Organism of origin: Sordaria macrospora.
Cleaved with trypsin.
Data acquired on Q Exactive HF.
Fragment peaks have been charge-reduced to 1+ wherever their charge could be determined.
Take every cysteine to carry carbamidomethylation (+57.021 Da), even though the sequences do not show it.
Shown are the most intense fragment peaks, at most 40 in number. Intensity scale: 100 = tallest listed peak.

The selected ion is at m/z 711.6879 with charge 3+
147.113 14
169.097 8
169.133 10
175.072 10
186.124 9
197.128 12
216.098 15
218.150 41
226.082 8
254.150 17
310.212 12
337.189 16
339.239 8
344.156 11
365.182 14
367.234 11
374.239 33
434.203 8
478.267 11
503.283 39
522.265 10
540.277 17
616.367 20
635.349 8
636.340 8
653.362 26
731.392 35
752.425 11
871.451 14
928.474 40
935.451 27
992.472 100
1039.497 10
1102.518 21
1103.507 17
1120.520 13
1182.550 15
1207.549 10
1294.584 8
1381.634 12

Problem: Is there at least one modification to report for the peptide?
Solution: Yes, list oxidation on M15.

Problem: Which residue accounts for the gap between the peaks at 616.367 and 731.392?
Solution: Delta = 115.025; match: aspartate (D) (residue mass 115.027).

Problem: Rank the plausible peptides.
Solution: ASQGPVIVSSSQGGM(+15.99)DIEGVAK (almost certain, 99%)

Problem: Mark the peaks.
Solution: 147.113 = y1+, 169.133 = int. PV-CO, 175.072 = int. SS, 197.128 = int. PV, 216.098 = int. SQ, 218.150 = y2+, 254.150 = int. GPV, 310.212 = int. PVI, 344.156 = b4+, 367.234 = int. GPVI, 374.239 = y4+, 503.283 = y5+, 522.265 = b6-H2O+, 540.277 = b6+, 616.367 = y6+, 635.349 = b7-H2O+, 636.340 = b7-NH3+, 653.362 = b7+, 731.392 = y7+, 752.425 = b8+, 871.451 = y9-CH4SO+, 928.474 = y10-CH4SO+, 935.451 = y9+, 992.472 = y10+, 1102.518 = y11-H2O+, 1103.507 = y11-NH3+, 1120.520 = y11+, 1294.584 = y13+, 1381.634 = y14+

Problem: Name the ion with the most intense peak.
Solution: mz=992.472; ion=y10+; description=the last 10 residues (GGMDIEGVAK), charge 1+